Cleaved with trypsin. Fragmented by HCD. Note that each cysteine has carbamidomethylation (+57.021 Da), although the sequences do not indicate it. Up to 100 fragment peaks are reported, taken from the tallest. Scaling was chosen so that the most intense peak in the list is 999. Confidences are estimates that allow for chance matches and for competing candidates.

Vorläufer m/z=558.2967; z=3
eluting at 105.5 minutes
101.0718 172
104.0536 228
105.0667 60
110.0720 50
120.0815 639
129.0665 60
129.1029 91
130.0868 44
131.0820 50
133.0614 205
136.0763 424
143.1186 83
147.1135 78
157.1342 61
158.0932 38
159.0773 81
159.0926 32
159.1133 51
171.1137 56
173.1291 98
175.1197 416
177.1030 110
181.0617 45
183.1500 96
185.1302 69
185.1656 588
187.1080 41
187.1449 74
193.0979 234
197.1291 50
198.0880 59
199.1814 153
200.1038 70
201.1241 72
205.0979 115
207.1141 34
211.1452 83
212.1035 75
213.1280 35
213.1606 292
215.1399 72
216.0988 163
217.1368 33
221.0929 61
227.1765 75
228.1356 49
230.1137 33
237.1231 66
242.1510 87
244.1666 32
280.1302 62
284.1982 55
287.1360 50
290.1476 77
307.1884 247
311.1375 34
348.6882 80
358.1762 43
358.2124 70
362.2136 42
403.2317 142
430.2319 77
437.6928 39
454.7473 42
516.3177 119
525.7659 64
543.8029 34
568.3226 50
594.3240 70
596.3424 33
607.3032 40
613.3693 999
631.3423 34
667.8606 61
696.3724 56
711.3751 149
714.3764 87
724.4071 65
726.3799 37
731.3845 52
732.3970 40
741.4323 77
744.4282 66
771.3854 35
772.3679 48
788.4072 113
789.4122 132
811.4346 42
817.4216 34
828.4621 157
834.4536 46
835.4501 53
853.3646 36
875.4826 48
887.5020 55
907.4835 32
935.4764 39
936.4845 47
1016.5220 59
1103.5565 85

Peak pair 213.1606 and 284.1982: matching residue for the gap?
Taking the difference yields 71.0376, in agreement with alanine (A), residue mass 71.0371.

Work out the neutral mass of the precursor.
Take the m/z, subtract 1.00728, multiply what remains by 3, and you get 1671.868 Da.

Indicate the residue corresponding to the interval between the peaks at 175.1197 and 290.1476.
They sit 115.0279 apart, and that matches aspartate (D) (residue mass 115.0269).

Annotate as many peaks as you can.
175.1197 [y1 +R] | 290.1476 [y2 +D] | 403.2317 [y3 +L] | 516.3177 [y4 +L] | 613.3693 [y5 +P] | 307.1884 [y5(2+)] | 741.4323 [y6 +Q] | 828.4621 [y7 +S] | 1016.5220 [y9 +GM] | 1103.5565 [y10 +S] | 213.1606 [b2 +VI] | 284.1982 [b3 +A] | 714.3764 [b8] | 158.0932 [y1-17] | 596.3424 [y5-17] | 724.4071 [y6-17] | 362.2136 [y6-18(2+)] | 811.4346 [y7-17] | 607.3032 [y11-18(2+)] | 696.3724 [b8-18] | 185.1656 [a2] | 212.1035 [internal-ASA-18] | 230.1137 [internal-ASA] | 287.1360 [internal-SAQ] | 358.1762 [internal-ASAQ] | 101.0718 [immonium Q] | 104.0536 [immonium M]

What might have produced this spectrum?
  VIASAQSGMSQPLLDR, very strong

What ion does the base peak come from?
m/z 613.3693 is y5: the last 5 residues (PLLDR), charge 1+.